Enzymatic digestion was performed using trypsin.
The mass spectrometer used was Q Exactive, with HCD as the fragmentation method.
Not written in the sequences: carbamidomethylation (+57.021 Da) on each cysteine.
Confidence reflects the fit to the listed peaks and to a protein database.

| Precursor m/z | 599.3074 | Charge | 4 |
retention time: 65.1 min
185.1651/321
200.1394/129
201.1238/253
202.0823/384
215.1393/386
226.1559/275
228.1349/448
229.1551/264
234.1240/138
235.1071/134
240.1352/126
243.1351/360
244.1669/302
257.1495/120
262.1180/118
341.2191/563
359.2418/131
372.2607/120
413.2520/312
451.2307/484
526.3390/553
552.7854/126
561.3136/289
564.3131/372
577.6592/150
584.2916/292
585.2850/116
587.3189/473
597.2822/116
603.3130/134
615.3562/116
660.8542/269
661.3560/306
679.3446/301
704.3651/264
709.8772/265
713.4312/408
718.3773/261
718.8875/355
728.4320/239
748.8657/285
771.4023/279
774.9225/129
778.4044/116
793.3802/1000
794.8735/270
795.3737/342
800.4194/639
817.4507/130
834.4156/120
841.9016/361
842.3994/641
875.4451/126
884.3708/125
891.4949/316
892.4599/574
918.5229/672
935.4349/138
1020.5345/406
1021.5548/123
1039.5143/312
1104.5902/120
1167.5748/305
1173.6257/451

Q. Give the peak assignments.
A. {"y14++ isotope": 842.40, "b5+": 526.34, "y8+": 1020.53, "y14++": 841.90, "y7+": 891.49, "b4+": 413.25, "y17-NH3++": 1039.51, "y9+": 1167.57, "y9++": 584.29, "y12++": 748.87, "y6+": 728.43, "y3+": 372.26}

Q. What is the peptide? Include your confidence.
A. NKGIIWGEDTLM[Oxidation]EYLENPKK
How sure: near certain, 98%

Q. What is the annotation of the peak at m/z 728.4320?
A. You are looking at y6+ at m/z 728.4320, which corresponds to the last 6 residues (LENPKK), charge 1+.